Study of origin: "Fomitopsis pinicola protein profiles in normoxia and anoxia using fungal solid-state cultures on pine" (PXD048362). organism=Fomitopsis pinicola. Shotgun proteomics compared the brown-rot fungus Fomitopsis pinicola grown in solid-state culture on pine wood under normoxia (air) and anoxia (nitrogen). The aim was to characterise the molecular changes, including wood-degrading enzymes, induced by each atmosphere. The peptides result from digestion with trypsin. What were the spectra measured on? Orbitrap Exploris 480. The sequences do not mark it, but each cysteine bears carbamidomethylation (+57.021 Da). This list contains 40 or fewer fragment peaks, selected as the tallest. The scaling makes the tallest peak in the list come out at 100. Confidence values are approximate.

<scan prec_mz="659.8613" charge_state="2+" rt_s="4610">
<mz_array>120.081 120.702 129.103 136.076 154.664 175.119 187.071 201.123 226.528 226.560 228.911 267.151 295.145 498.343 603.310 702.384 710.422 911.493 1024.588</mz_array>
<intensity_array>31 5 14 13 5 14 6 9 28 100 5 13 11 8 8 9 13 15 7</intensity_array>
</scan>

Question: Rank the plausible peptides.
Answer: FFISNPDLPIR - 99%

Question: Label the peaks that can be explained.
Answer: 120.081 = imm(F), 175.119 = y1, 267.151 = a2, 295.145 = b2, 498.343 = y4, 710.422 = y6, 911.493 = y8, 1024.588 = y9

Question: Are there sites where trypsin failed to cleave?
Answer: It has none.